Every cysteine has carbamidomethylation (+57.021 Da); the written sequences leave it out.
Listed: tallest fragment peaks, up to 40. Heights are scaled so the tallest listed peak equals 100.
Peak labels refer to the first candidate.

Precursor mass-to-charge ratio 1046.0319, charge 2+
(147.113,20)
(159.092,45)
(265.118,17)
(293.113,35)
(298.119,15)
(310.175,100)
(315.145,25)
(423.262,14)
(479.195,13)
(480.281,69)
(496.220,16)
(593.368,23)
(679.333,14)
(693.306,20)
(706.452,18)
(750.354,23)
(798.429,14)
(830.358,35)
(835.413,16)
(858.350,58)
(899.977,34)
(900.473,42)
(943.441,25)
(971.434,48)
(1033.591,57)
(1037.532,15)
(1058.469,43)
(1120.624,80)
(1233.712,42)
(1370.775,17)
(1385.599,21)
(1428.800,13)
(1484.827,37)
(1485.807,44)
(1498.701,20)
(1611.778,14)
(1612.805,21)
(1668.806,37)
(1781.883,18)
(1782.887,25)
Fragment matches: 147.113 [y1] | 310.175 [y2] | 423.262 [y3] | 480.281 [y4] | 593.368 [y5] | 706.452 [y6] | 1033.591 [y9] | 1120.624 [y10] | 1233.712 [y11] | 1370.775 [y12] | 1484.827 [y14] | 899.977 [y16++] | 293.113 [b2] | 479.195 [b3] | 858.350 [b7] | 971.434 [b8] | 1058.469 [b9] | 1385.599 [b12] | 693.306 [b12++] | 1498.701 [b13] | 1611.778 [b14] | 1668.806 [b15] | 1781.883 [b16] | 798.429 [y15-NH3++] | 265.118 [a2] | 830.358 [a7] | 943.441 [a8] | 1037.532 [p-NH3++] | 315.145 [internal WQ] | 159.092 [imm(W)] | 900.473 [y16++ M+1] | 1782.887 [b16 M+1]
Proposed peptide: YEWQGGHISPTELLGIYK [99%]
Modifications: none | Theoretical neutral mass: 2090.0473 Da | Mass error: +0.9 ppm | Intensity explained: 87% | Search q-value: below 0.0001 | Protein: Enolase (eno, Q6MPQ2) | Organism: Bdellovibrio bacteriovorus | Order not shown by the fragments: Y1-E2, P10-E12

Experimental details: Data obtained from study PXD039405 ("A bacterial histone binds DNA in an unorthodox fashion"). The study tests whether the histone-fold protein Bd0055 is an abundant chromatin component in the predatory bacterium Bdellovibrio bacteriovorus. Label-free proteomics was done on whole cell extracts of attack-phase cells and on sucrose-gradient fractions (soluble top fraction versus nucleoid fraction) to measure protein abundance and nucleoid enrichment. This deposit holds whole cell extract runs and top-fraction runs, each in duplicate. Experimental condition: organism: Bdellovibrio bacteriovorus; material: cells; extract: whole cell extract; method: Q Exactive, HCD, 120 min gradient. Digest: trypsin. Fragmented by HCD.